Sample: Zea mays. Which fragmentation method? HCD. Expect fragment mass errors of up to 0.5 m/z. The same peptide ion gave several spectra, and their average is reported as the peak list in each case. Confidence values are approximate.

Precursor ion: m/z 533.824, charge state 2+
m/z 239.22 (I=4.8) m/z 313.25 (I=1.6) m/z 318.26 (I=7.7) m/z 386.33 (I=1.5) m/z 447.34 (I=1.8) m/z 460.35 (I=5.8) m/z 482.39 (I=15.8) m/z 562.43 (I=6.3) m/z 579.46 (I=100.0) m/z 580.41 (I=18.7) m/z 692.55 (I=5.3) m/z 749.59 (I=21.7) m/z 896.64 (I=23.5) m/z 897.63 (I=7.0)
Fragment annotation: y4 482.39, y5 579.46, y6 692.55, y7 749.59, y8 896.64, b3 318.26, y5-17 562.43, a5 460.35, y5 M+1 580.41, y8 M+1 897.63
Leading candidate: AVFGLPPLRP
Confidence: 99%
Other candidates: nothing close
Molecular formula: C52H83N13O11 | Theoretical neutral mass: 1065.6335 Da | Share of listed intensity explained: 96% | Backbone bonds with an ion: 5 of 9